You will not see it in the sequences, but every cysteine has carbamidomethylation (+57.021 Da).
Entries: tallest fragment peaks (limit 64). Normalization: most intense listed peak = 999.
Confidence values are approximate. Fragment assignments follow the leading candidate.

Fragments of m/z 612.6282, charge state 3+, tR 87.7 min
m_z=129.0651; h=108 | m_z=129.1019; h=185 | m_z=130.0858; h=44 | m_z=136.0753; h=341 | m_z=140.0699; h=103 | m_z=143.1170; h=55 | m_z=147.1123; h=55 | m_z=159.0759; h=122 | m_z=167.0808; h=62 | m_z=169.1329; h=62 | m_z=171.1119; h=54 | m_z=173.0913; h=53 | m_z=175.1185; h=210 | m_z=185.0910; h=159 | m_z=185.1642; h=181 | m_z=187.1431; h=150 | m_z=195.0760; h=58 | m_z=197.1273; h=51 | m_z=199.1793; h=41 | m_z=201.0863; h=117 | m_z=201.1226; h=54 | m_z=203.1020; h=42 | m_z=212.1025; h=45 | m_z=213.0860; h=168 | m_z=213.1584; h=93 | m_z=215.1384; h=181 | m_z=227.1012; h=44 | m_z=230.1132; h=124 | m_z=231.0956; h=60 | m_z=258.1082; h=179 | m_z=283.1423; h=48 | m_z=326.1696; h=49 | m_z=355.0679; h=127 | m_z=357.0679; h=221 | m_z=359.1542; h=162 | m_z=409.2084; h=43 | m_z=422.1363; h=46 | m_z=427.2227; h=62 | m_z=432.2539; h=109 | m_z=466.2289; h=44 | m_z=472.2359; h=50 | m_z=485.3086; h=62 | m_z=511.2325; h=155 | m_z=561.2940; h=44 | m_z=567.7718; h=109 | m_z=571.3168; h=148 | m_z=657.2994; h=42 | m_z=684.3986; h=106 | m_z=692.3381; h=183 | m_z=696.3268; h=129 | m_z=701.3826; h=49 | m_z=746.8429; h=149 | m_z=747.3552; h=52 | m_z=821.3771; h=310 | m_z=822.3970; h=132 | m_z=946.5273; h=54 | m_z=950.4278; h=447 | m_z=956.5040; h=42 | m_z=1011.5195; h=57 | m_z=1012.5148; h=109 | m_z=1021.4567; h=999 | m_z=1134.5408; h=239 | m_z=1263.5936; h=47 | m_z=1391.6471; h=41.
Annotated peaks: 129.0651 (int(GA)) | 159.0759 (int(TG)) | 173.0913 (int(AE-CO)) | 175.1185 (y(1)) | 187.1431 (int(TI-CO)) | 197.1273 (int(TI-H2O)) | 201.0863 (int(AE)) | 203.1020 (a(2)) | 212.1025 (int(TGA-H2O)) | 213.0860 (b(2)-H2O) | 215.1384 (int(TI)) | 230.1132 (int(TGA)) | 231.0956 (b(2)) | 258.1082 (int(GAE)) | 326.1696 (b(3)-H2O) | 359.1542 (int(TGAE)) | 427.2227 (b(4)-H2O) | 432.2539 (y(3)) | 511.2325 (y(8)++) | 561.2940 (y(4)) | 567.7718 (y(9)++) | 692.3381 (y(5)) | 696.3268 (y(12)++) | 746.8429 (y(13)++) | 821.3771 (y(6)) | 950.4278 (y(7)) | 1021.4567 (y(8)) | 1134.5408 (y(9)) | 1263.5936 (y(10)) | 1391.6471 (y(12))
Peptide call: ETITGAEIAEEMEKER, very high
Mass error: +0.5 ppm
Explained intensity: 62%
Bonds covered: 12 of 15
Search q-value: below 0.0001
Precursor neutral mass: 1834.863 Da

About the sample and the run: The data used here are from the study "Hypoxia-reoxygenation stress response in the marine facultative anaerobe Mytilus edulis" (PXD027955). Taxonomy: Mytilus edulis. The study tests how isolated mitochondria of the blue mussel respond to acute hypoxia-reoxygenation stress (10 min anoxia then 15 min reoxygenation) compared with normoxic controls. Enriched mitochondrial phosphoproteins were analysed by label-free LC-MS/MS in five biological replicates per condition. Sample details: material: digestive gland mitochondria; extract: phosphoprotein enrichment; treatment: normoxic control. Peptides were generated by digestion with trypsin. Acquired on Q Exactive.